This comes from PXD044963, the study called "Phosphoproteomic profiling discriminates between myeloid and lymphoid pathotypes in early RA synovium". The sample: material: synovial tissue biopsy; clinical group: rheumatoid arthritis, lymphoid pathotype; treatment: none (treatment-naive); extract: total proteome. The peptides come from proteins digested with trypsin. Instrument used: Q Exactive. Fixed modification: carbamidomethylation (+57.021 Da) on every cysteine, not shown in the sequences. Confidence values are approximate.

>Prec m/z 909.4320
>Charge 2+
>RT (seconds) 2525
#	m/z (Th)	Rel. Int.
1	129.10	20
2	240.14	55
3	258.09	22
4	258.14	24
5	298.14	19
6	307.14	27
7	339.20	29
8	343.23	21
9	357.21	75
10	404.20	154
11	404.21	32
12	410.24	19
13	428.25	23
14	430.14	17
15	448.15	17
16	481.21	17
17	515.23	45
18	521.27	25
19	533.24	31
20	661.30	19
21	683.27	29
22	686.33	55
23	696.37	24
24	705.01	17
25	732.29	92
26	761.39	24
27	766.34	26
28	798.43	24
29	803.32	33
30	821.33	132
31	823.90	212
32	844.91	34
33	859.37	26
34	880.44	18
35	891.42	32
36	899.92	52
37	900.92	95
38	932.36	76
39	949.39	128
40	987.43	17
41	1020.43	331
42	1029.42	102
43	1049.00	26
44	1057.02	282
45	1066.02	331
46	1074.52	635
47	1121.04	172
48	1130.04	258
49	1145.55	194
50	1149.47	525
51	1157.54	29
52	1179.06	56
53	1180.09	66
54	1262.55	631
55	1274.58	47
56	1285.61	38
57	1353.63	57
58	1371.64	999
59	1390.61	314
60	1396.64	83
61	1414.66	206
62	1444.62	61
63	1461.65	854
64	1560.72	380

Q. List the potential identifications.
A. EKVAQLEAQCQEPCK (99%)

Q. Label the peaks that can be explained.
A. {"y1-18": 129.10, "b2-18": 240.14, "internal PC": 258.09, "b2": 258.14, "y2": 307.14, "b3-18": 339.20, "b3": 357.21, "y3": 404.20, "b4-18": 410.24, "b4": 428.25, "y4-18": 515.23, "y4": 533.24, "y5": 661.30, "b7": 798.43, "y6-18": 803.32, "y6": 821.33, "y14(2+)": 844.91, "p-17(2+)": 900.92, "y7-17": 932.36, "y7": 949.39, "y8": 1020.43, "y9": 1149.47, "y10": 1262.55, "b11": 1285.61, "y11": 1390.61, "b12-18": 1396.64, "b12": 1414.66, "y12-17": 1444.62, "y12": 1461.65, "y13": 1560.72}

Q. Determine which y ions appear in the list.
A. y2, y3, y4, y5, y6, y7, y8, y9, y10, y11, y12, y13 and y14.